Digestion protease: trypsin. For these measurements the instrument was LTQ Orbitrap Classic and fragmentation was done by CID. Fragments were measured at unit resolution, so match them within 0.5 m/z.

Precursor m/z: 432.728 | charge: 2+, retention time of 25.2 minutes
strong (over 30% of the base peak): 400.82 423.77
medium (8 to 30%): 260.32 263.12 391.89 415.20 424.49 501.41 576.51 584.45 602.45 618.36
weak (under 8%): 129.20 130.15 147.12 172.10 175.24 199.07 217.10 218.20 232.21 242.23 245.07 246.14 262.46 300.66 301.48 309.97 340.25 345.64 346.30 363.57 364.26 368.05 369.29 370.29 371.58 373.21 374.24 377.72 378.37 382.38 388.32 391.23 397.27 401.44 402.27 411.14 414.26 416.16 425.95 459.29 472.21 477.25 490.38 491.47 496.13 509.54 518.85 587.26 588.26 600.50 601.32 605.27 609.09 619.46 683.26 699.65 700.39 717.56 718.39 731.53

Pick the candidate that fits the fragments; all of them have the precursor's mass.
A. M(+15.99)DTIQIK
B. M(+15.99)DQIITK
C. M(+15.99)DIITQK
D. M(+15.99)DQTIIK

Answer: A
In terms of matched b and y ions, the counts are 12 for A, 7 for B, 7 for C and 10 for D.

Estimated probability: 0.99
Peak identities: 147.12 y1, 245.07 b2-H2O, 260.32 y2, 263.12 b2, 364.26 b3, 388.32 y3, 423.77 precursor-H2O++, 459.29 b4-H2O, 501.41 y4, 584.45 y5-H2O, 602.45 y5, 605.27 b5, 717.56 y6, 718.39 b6